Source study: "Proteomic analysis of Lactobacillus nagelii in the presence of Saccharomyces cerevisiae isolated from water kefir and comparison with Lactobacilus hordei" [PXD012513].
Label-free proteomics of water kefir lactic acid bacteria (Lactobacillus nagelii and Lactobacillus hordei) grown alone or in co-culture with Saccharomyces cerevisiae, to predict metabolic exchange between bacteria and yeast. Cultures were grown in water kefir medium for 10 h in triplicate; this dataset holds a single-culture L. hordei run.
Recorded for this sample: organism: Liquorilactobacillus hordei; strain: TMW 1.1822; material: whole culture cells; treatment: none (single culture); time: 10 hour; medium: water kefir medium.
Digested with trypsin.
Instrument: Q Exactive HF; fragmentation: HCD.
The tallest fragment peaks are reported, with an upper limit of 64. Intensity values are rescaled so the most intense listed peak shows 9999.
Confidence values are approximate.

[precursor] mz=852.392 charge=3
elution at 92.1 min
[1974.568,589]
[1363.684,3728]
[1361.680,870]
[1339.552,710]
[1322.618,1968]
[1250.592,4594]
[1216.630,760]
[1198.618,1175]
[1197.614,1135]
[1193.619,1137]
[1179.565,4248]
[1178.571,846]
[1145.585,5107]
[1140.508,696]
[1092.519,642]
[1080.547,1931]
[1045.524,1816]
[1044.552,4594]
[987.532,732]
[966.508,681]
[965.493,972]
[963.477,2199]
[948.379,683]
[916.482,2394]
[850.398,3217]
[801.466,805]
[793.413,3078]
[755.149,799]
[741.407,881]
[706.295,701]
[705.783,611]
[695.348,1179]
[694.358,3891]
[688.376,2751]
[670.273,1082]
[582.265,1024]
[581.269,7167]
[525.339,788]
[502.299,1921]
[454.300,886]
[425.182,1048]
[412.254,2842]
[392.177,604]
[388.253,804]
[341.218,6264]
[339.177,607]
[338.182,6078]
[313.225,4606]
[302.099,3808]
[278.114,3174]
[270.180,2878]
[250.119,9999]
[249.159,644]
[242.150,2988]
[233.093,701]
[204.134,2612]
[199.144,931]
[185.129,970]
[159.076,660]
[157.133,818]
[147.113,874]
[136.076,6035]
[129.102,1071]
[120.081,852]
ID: NYFEEHQYNNATGADLWNALGK (near certain)
Calculated mass: 2554.1513 Da
Intensity explained: 39%
Bonds covered: 14 of 21
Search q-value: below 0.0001
Order not fixed by the main ion series: N1-Y2, E4-Q7, Y8-N10, A19-L20
Labelled peaks: {"250.119": "a2", "136.076": "imm(Y)", "1145.585": "y11", "1044.552": "y10", "278.114": "b2", "242.150": "int ALG", "688.376": "y6", "204.134": "y2", "916.482": "y8", "502.299": "y5", "1198.618": "y12-H2O", "670.273": "b10++", "129.102": "y1-H2O", "425.182": "b3", "147.113": "y1", "120.081": "imm(F)", "801.466": "y7", "388.253": "y4", "1216.630": "y12", "987.532": "y9", "1339.552": "b10", "948.379": "b7", "705.783": "b11++"}